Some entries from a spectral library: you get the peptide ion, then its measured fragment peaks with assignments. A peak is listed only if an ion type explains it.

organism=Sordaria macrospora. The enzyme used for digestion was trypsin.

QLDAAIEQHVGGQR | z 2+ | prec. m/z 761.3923
110.071 : 10 [imm H]
175.119 : 14 [y1]
214.154 : 40 [a2]
225.123 : 14 [b2-NH3]
242.150 : 17 [b2]
339.165 : 15 [b3-H2O]
340.147 : 33 [b3-NH3]
371.193 : 9 [internal-IEQ]
411.186 : 46 [b4-NH3]
417.220 : 54 [y4]
482.223 : 43 [b5-NH3]
499.250 : 12 [b5]
516.287 : 28 [y5]
653.343 : 51 [y6]
764.374 : 9 [y7-NH3]
781.411 : 28 [y7]
910.448 : 100 [y8]
1023.525 : 29 [y9]
1165.606 : 11 [y11]
1280.627 : 11 [y12]
Confidence: 99%